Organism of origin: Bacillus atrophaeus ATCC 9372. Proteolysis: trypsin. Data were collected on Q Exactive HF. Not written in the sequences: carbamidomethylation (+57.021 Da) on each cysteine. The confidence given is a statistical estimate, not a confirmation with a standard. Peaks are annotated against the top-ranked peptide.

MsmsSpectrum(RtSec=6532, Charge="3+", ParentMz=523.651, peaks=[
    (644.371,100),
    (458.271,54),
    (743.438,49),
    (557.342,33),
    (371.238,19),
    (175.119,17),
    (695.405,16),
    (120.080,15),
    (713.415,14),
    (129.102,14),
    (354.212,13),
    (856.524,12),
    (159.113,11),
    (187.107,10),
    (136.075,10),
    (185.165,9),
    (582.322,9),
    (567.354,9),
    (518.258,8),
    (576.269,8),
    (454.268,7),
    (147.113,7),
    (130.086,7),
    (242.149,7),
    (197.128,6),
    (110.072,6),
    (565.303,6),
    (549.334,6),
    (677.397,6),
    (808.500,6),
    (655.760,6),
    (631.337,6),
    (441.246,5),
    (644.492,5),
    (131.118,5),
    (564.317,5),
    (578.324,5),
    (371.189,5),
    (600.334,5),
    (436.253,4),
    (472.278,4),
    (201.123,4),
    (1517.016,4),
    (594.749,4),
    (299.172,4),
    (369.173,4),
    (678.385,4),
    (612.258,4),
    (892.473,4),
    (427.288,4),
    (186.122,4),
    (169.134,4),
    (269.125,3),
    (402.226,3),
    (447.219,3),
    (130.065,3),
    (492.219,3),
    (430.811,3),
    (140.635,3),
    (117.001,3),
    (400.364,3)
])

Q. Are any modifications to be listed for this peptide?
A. No modifications to list.

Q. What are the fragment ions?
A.
159.113 → VS-CO internal
169.134 → PV-CO internal
175.119 → y1
186.122 → y3++
187.107 → VS internal
197.128 → PV internal
201.123 → TV internal
242.149 → b2
299.172 → b3
354.212 → y3-NH3
371.189 → SVSP internal
371.238 → y3
427.288 → VTLL internal
441.246 → y4-NH3
458.271 → y4
557.342 → y5
582.322 → b6-H2O
600.334 → b6
644.371 → y6
695.405 → b7-H2O
713.415 → b7
743.438 → y7
856.524 → y8

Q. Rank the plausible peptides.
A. LQGTVTLLVSVSPVR, 99%

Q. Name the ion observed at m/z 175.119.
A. m/z: 175.119 | Ion: y1 | Description: the last residue (R), charge 1+

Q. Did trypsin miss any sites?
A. Count: 0.

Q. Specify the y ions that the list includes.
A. y1, y3, y4, y5, y6, y7 and y8.

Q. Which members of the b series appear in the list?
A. b2, b3, b6 and b7.